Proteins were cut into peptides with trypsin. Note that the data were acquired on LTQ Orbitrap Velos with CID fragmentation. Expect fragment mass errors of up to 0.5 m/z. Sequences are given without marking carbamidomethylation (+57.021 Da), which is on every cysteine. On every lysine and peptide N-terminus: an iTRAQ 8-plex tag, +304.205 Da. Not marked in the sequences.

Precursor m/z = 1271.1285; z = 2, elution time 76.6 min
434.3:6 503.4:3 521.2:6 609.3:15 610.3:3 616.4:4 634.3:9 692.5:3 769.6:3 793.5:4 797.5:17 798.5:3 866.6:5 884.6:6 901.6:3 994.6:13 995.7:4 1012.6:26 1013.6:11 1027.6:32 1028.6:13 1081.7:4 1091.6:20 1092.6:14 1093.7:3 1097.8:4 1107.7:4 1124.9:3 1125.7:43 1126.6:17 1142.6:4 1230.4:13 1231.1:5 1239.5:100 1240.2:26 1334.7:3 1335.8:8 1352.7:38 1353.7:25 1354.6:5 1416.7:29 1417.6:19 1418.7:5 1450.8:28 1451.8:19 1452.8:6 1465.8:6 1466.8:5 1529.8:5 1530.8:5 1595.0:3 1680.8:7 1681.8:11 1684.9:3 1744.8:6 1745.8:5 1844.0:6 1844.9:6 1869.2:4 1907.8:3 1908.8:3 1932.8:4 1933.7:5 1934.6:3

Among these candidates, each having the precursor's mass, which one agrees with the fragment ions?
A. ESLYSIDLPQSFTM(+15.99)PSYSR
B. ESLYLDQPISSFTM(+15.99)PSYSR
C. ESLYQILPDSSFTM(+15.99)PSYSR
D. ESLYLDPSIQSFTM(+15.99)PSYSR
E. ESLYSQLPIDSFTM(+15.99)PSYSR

ESLYSQLPIDSFTM(+15.99)PSYSR (E). Matched b and y ions by option: 13 for A, 11 for B, 11 for C, 12 for D and 17 for E.

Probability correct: 0.99
Peak assignments:
- b1, 434.3
- b2-H2O, 503.4
- b2, 521.2
- y5, 609.3
- y5 M+1, 610.3
- b3-H2O, 616.4
- b3, 634.3
- b4, 797.5
- b4 M+1, 798.5
- b5-H2O, 866.6
- b5, 884.6
- b6-H2O, 994.6
- b6-H2O M+1, 995.7
- b6, 1012.6
- b6 M+1, 1013.6
- y9, 1091.6
- y9 M+1, 1092.6
- a7, 1097.8
- b7-H2O, 1107.7
- b7, 1125.7
- b7 M+1, 1126.6
- b9, 1335.8
- y12, 1416.7
- y12 M+1, 1417.6
- b10, 1450.8
- b10 M+1, 1451.8
- y13, 1529.8
- y13 M+1, 1530.8
- b12, 1684.9
- y15, 1744.8
- y15 M+1, 1745.8